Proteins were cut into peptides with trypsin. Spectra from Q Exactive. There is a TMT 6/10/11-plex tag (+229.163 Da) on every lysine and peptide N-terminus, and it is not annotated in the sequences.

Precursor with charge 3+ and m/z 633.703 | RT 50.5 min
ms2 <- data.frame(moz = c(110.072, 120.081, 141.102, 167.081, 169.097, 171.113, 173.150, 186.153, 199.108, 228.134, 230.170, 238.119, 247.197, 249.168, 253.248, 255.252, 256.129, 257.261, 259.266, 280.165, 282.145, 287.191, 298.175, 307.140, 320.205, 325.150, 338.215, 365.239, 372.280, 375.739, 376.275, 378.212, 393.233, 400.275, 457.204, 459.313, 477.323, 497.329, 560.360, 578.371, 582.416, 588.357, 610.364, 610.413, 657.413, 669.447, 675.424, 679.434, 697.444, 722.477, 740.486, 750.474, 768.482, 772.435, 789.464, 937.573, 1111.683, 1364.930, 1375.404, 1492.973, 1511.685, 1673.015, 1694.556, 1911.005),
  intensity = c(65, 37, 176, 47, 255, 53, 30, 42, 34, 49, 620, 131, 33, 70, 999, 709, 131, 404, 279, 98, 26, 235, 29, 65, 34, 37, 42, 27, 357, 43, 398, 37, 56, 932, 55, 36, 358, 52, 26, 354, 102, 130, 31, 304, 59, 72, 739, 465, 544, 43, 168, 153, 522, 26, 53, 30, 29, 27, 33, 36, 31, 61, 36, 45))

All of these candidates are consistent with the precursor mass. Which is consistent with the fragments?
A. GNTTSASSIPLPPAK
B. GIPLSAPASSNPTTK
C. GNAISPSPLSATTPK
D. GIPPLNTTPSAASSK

Candidate B, GIPLSAPASSNPTTK. The b and y ion matches total 2 for A, 12 for B, 4 for C and 4 for D.

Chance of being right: 99%
Peak labels: [(141.102, "int(AP-CO)"), (169.097, "int(AP)"), (171.113, "int(PT-CO)"), (199.108, "int(PT)"), (230.170, "intact tag"), (238.119, "int(SAP-H2O)"), (256.129, "int(SAP)"), (280.165, "int(PLS-H2O)"), (287.191, "b1"), (298.175, "int(PLS)"), (338.215, "y4++"), (372.280, "a2"), (376.275, "y1"), (400.275, "b2"), (457.204, "int(PASSN)"), (459.313, "y2-H2O"), (477.323, "y2"), (497.329, "b3"), (560.360, "y3-H2O"), (578.371, "y3"), (582.416, "a4"), (610.413, "b4"), (657.413, "y4-H2O"), (669.447, "a5"), (675.424, "y4"), (679.434, "b5-H2O"), (697.444, "b5"), (740.486, "a6"), (750.474, "b6-H2O"), (768.482, "b6"), (772.435, "y5-NH3"), (789.464, "y5")]